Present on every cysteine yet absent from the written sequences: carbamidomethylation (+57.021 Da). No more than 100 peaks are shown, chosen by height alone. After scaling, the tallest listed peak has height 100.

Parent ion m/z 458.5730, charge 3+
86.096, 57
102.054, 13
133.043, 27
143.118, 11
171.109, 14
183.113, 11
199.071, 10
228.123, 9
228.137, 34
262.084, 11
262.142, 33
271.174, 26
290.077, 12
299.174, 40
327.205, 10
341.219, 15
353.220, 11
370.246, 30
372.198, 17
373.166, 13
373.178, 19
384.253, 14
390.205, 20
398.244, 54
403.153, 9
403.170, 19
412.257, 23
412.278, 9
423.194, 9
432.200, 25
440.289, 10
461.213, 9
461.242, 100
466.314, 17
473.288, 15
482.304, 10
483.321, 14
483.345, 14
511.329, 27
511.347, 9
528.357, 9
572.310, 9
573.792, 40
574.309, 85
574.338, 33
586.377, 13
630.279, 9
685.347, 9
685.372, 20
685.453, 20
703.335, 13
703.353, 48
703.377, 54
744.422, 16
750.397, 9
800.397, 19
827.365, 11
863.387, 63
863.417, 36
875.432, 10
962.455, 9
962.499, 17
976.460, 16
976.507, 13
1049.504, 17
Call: VAAGVLCELAQDK (confidence 99%)
Mods: only the fixed ones
Molecular formula: C58H100N16O20S
Theoretical neutral mass: 1372.7021 Da
Bonds covered: 8 of 12
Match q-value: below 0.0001
Neutral mass: 1372.697 Da
Ions assigned:
m/z 86.10: immonium L/I
m/z 133.04: immonium C(cam)
m/z 143.12: a2
m/z 228.14: internal AGV
m/z 262.14: y2
m/z 299.17: b4
m/z 341.22: internal AGVL
m/z 370.25: a5
m/z 373.17: y3-NH3
m/z 390.21: y3
m/z 398.24: b5
m/z 403.17: internal LCE
m/z 423.19: y7-H2O++
m/z 432.20: y7++
m/z 461.24: y4
m/z 511.33: b6
m/z 574.31: y5
m/z 685.35: y6-H2O
m/z 703.35: y6
m/z 800.40: b8
m/z 863.39: y7
m/z 976.46: y8

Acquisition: Sampled organism(s): Homo sapiens. Sample conditions: material: induced pluripotent stem cells; strain: 32R1-P32. The peptides come from proteins digested with trypsin. Mass spectrometer used: TripleTOF 5600.